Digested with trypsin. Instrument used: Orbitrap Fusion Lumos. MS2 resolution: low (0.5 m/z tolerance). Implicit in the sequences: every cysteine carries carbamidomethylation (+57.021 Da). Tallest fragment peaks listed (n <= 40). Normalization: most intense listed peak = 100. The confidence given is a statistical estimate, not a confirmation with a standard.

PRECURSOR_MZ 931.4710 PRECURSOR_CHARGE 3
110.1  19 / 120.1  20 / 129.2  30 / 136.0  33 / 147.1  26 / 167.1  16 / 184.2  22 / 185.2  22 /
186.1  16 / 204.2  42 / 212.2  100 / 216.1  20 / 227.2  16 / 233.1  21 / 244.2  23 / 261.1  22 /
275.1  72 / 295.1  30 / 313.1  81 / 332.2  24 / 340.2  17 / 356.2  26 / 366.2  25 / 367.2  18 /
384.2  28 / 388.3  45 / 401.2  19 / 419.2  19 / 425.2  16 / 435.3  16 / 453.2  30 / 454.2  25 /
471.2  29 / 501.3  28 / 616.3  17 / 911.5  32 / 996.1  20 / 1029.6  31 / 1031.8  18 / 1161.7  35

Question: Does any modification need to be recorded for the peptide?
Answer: No modifications to list.

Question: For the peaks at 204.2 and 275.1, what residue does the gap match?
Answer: The observed gap, 70.9, agrees with the residue mass of alanine (A), 71.0.

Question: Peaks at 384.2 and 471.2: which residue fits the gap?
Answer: Gap: 87.0 | Match: serine (S) | Residue mass: 87.0

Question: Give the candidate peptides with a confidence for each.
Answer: PNTASPYASYLQYGHIANIDDIIAGK - near certain

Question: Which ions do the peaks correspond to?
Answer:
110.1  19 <imm H> / 120.1  20 <?> / 129.2  30 <?> / 136.0  33 <imm Y> / 147.1  26 <y1> / 167.1  16 <?> / 184.2  22 <a2> / 185.2  22 <?> /
186.1  16 <?> / 204.2  42 <y2> / 212.2  100 <b2> / 216.1  20 <?> / 227.2  16 <?> / 233.1  21 <?> / 244.2  23 <?> / 261.1  22 <?> /
275.1  72 <y3> / 295.1  30 <b3-H2O> / 313.1  81 <b3> / 332.2  24 <?> / 340.2  17 <?> / 356.2  26 <a4> / 366.2  25 <b4-H2O or y7^2> / 367.2  18 <?> /
384.2  28 <b4> / 388.3  45 <y4> / 401.2  19 <?> / 419.2  19 <?> / 425.2  16 <?> / 435.3  16 <?> / 453.2  30 <b5-H2O> / 454.2  25 <?> /
471.2  29 <b5> / 501.3  28 <y5> / 616.3  17 <y6> / 911.5  32 <?> / 996.1  20 <y18^2> / 1029.6  31 <y10> / 1031.8  18 <y19^2 or b19^2> / 1161.7  35 <y21^2>

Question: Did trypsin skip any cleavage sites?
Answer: There are none.

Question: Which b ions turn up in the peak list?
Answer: b2, b3, b4 and b5.

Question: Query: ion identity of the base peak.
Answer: Ion b2 is the peak at m/z 212.2: the first 2 residues (PN), charge 1+.